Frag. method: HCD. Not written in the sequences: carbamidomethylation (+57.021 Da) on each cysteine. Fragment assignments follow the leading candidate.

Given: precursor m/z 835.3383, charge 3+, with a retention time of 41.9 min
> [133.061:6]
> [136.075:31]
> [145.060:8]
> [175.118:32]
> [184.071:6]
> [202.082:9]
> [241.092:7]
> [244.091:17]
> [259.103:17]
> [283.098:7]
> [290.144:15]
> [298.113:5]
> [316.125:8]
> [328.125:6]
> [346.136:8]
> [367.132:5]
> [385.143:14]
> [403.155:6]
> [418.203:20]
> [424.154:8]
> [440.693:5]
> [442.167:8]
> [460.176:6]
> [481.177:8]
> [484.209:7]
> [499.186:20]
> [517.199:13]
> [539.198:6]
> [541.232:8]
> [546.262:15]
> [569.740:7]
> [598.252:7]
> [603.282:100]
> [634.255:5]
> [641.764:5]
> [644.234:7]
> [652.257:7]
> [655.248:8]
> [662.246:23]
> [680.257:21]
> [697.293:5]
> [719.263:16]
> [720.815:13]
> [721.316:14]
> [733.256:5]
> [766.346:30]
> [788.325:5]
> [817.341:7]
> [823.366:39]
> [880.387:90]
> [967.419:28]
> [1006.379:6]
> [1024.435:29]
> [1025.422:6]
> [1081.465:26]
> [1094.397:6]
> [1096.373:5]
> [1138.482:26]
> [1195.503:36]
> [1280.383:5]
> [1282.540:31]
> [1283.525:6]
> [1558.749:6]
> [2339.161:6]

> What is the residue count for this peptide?
Its length is 28 residues.

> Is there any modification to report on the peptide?
No, none.

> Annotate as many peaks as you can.
y1 +R 175.118, y2 +D 290.144, y3 +Q 418.203, y4 +Q 546.262, y5 +G 603.282, y6 +Y 766.346, y7 +G 823.366, y8 +G 880.387, y8^2+ 440.693, y9 +S 967.419, y9^2+ 484.209, y10 +G 1024.435, y11 +G 1081.465, y11^2+ 541.232, y12 +G 1138.482, y12^2+ 569.740, y13 +G 1195.503, y13^2+ 598.252, y14 +S 1282.540, y14^2+ 641.764, b2 +SG 145.060, b3 +G 202.082, b4 +G 259.103, b5 +S 346.136, b6 +G 403.155, b7 +G 460.176, b8 +G 517.199, b9 +Y 680.257, b13 1094.397, y15-17^2+ 697.293, b3-18 184.071, b4-18 241.092, b5-18 328.125, b6-18 385.143, b7-18 442.167, b8-18 499.186, b9-18 662.246, b10-18 719.263, internal QD 244.091, immonium Y 136.075

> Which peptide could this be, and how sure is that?
SGGGSGGGYGNQDQSGGGGSGGYGQQDR
Confidence: very high, 99%

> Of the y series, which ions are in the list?
y1, y2, y3, y4, y5, y6, y7, y8, y9, y10, y11, y12, y13 and y14.

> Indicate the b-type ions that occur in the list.
b2, b3, b4, b5, b6, b7, b8, b9 and b13.

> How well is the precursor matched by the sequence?
Expected m/z 835.3400; deviation -2.0 ppm.